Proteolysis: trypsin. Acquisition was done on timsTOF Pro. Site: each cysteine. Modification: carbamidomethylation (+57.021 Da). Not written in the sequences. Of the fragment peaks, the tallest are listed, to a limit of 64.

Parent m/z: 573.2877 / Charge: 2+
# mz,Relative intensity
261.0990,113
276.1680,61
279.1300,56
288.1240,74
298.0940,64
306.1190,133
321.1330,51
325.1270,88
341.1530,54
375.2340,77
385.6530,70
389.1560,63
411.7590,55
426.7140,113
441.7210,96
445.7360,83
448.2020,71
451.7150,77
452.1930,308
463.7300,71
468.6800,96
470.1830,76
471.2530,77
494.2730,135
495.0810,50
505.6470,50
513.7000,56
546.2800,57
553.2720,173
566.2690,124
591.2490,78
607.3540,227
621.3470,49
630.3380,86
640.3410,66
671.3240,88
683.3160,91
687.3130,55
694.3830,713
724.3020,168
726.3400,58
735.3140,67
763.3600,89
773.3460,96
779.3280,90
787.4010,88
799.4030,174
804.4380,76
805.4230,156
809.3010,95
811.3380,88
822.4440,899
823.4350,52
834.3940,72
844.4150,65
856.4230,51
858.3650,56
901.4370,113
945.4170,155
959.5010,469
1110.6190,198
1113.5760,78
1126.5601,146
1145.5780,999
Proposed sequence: DAHQSLFATR 99%
Theoretical neutral mass: 1144.5625 Da
Backbone bonds with an ion: 6 of 9
Neutral mass: 1144.561 Da
Residues whose order the peaks leave open: D1-A2, F7-A8, T9-R10
Peak assignments:
y7 822.4440
y6 694.3830
y8 959.5010
b4 452.1930
y5 607.3540
y7-NH3 805.4230
y4 494.2730
b3-H2O 306.1190
y8-H2O^2+ 471.2530
y7-H2O 804.4380
y2 276.1680